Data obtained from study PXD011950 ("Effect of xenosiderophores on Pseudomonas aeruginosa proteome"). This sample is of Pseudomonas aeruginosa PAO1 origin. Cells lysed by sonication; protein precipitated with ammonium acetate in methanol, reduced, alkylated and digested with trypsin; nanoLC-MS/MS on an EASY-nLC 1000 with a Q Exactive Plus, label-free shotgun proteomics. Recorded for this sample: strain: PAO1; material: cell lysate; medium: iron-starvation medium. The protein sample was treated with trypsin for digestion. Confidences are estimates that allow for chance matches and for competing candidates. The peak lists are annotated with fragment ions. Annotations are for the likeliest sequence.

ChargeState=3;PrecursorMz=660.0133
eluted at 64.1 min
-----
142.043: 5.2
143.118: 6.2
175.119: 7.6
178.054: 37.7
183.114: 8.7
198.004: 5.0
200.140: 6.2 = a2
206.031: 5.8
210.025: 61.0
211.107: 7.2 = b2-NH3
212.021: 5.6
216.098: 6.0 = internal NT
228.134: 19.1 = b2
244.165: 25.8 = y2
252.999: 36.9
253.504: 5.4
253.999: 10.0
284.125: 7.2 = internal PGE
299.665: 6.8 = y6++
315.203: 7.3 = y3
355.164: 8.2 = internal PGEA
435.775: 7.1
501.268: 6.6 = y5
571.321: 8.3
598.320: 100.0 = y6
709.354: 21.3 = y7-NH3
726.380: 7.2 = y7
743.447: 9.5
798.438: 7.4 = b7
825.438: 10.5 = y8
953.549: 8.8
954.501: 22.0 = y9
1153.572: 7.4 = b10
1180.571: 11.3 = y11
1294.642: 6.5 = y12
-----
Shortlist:
  LNTNIKNPEEVQPGEAPK - 99%
PTMs: none; Formula: C85H140N24O30; Calculated monoisotopic mass: 1977.0167 Da; Mass error: +0.7 ppm; Matched intensity: 56%; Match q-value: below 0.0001; Taxon: Pseudomonas aeruginosa; Neutral mass: 1977.018 Da